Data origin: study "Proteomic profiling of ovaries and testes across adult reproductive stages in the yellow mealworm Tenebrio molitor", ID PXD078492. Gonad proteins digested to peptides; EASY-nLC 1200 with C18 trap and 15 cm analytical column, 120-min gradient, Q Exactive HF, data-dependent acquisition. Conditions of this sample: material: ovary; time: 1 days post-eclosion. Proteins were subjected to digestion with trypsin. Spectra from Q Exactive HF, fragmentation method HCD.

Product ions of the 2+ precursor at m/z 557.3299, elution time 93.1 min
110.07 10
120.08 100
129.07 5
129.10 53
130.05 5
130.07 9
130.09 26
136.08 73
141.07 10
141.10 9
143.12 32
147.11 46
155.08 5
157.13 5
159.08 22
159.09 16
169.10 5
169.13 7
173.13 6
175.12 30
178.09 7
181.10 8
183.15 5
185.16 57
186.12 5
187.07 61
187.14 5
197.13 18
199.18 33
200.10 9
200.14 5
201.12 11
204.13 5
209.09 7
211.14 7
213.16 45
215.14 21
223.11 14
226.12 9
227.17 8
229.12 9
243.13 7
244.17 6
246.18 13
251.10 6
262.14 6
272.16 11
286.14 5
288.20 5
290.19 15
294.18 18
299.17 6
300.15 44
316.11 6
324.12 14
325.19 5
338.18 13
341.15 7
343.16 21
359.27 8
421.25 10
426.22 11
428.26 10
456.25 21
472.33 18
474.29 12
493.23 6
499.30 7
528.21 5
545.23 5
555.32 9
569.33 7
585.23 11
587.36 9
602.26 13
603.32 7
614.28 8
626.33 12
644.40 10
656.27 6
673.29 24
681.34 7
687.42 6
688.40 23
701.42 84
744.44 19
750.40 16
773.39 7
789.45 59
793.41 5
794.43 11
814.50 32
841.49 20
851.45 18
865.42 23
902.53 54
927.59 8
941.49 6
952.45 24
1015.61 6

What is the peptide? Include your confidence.
GELIGGLDIVK
Confidence in the match: 99%

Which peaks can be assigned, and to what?
y7 at 701.42; b2 at 187.07; y1-18 at 129.10; y1 at 147.11; b3 at 300.15; y8 at 814.50; y1-17 at 130.09; a2 at 159.08; internal GGLD at 343.16; y2 at 246.18; a3 at 272.16; y6 at 644.40; y9 at 927.59; y3 at 359.27; internal GLD at 286.14
Probably mixed in: VLITTDLLAR, charge 2, m/z 557.85; its peaks: y1 at 175.12; b2 at 213.16; y4 at 472.33; y6 at 688.40; y7 at 789.45; y8 at 902.53; y9 at 1015.61